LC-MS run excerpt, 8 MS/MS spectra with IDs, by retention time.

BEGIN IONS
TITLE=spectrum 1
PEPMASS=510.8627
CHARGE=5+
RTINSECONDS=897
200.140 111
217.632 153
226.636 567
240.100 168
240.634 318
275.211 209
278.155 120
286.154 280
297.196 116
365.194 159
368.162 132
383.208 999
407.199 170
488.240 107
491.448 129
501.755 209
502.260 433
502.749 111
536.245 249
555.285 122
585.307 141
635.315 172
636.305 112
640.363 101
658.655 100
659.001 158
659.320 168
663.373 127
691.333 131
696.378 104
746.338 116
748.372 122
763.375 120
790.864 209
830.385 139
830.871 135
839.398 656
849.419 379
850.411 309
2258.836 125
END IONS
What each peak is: {"y2+": 275.211, "y10++": 636.305, "y13++": 790.864, "y14++": 839.398, "y17+++": 658.655, "b2+": 286.154, "b3+": 383.208, "b4++": 240.634, "y14-H2O++": 830.385, "y14-NH3++": 830.871, "b3-H2O+": 365.194, "int. PAK": 297.196, "int. PPPD": 407.199}
Peptide call: ERPPPPAKPPPDEEEEDHIDKK (fairly confident)

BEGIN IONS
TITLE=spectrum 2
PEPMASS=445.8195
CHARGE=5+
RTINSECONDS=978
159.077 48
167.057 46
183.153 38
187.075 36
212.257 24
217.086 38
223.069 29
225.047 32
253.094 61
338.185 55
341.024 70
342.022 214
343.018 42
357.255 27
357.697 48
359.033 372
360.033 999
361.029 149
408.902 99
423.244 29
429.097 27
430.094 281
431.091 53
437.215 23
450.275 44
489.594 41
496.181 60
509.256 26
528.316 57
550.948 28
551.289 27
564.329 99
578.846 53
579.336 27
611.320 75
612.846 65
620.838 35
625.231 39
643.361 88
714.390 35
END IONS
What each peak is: {"y3+": 357.255, "y9++": 528.316, "y10++": 578.846, "y11++": 643.361, "b2+": 253.094, "b4+": 496.181}
Peptide call: DHNEEEGEETGLRDEKPIK (fairly confident)

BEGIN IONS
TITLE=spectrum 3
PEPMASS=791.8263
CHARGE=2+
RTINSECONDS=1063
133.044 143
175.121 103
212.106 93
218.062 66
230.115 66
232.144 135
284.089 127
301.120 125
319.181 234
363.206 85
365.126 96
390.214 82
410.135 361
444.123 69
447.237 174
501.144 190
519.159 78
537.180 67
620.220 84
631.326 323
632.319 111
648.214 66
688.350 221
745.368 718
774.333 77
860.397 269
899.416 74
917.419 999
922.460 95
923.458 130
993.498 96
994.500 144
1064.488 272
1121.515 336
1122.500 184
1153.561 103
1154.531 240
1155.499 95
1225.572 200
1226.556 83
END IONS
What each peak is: {"y1+": 175.121, "y2+": 232.144, "y4+": 390.214, "y5+": 447.237, "y7+": 631.326, "y8+": 688.350, "y9+": 745.368, "y10+": 860.397, "y11+": 917.419, "y12+": 1064.488, "y13+": 1121.515, "b5+": 519.159, "y11-H2O+": 899.416, "b3-H2O+": 284.089, "b4-H2O+": 444.123, "b5-H2O+": 501.144, "b6-H2O+": 648.214, "int. GGP": 212.106, "int. C[Carbamidomethyl]G": 218.062, "Imm-C(cam)": 133.044}
Peptide call: EGDC[Carbamidomethyl]GFGDGGPSGASGR (confident)

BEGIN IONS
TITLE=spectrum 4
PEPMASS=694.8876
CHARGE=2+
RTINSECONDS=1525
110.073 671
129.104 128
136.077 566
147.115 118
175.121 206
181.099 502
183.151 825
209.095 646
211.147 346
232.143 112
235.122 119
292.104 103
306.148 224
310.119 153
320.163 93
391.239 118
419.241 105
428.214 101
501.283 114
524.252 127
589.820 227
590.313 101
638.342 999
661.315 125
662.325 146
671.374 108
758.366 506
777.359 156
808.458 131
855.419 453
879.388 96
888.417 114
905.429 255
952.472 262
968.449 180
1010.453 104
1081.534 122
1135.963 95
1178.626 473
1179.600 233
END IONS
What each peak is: {"y1+": 175.121, "y4+": 501.283, "y7+": 808.458, "y10+": 1178.626, "y10++": 589.820, "y11++": 638.342, "b2+": 211.147, "a2+": 183.151, "Imm-H": 110.073}
Peptide call: LPPLC[Carbamidomethyl]HGLPTQR (confident)

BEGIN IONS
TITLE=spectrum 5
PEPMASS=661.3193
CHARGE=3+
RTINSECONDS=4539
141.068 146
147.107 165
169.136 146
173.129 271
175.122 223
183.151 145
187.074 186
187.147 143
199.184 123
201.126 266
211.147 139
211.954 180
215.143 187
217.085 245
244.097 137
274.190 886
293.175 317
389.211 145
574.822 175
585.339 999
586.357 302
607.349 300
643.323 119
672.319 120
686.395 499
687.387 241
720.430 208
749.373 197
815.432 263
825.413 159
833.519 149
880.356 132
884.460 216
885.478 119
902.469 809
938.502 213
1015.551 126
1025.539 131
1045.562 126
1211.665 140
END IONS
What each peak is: {"y1+": 175.122, "y2+": 274.190, "y3+": 389.211, "y5+": 585.339, "y5++": 293.175, "y6+": 686.395, "y7+": 815.432, "y8+": 902.469, "y9+": 1015.551, "b2+": 187.074, "b8+": 880.356, "y8-H2O+": 884.460, "int. SI-CO": 173.129, "int. SI": 201.126, "int. SE": 217.085, "int. DQ": 244.097}
Peptide call: ADMDQFTASISETPVDVR (confident)

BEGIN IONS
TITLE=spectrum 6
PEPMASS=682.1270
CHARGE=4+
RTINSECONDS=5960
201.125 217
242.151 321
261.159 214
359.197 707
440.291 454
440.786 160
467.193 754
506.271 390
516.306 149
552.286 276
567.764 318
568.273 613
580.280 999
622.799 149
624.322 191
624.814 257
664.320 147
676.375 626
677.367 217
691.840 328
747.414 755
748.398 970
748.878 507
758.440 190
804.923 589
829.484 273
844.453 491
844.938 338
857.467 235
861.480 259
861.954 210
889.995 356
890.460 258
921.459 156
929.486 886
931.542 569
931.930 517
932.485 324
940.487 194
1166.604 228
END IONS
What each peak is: {"y3+": 359.197, "y4+": 506.271, "y6+": 676.375, "y7+": 747.414, "b2+": 201.125, "b12++": 691.840, "b13++": 748.398, "b14++": 804.923, "b15++": 861.480, "b16++": 889.995, "b17++": 940.487, "int. AGI": 242.151}
Peptide call: LSEMPQTHHHALLLLGTVAGIFPDK (fairly confident)

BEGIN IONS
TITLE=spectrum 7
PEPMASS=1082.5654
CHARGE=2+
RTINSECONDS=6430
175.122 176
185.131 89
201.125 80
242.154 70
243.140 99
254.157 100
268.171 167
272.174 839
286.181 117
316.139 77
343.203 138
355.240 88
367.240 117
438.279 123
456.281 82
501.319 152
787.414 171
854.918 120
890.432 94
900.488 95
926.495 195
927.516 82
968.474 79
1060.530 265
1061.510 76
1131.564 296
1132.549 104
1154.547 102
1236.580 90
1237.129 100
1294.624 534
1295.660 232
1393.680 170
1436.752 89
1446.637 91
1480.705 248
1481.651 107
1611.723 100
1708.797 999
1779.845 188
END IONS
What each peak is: {"y1+": 175.122, "y5+": 501.319, "y8+": 787.414, "y9+": 900.488, "y10+": 1060.530, "y11+": 1131.564, "y12+": 1294.624, "y13+": 1393.680, "y14+": 1480.705, "y16+": 1708.797, "y16++": 854.918, "y17+": 1779.845, "y17++": 890.432, "b2+": 185.131, "b3+": 286.181, "b5+": 456.281, "b4-H2O+": 367.240, "b5-H2O+": 438.279, "int. TV": 201.125}
Peptide call: LATVAPMSVYAC[Carbamidomethyl]LGNDAAAIR (confident)

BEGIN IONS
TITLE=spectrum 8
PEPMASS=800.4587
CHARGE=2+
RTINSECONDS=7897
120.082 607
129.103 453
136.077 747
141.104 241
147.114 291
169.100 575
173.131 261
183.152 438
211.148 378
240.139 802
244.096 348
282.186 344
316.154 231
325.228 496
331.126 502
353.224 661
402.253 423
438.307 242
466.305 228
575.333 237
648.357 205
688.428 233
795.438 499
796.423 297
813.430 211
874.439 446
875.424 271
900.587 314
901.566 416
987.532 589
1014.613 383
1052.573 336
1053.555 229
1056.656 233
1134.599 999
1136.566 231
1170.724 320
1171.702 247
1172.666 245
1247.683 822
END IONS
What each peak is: {"y1+": 147.114, "y5+": 575.333, "y6+": 688.428, "y8+": 900.587, "y10+": 1056.656, "y11+": 1170.724, "b3+": 331.126, "b8+": 813.430, "y1-H2O+": 129.103}
Peptide call: SDQVNGVLVLSLLDK (fairly confident)

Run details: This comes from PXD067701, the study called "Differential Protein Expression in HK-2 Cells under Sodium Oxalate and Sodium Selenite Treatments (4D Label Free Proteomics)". Sample from Homo sapiens. The sample: strain: HK-2; material: cells; treatment: sodium oxalate. Protease for the digest: trypsin. Data were collected with HCD fragmentation on Q Exactive.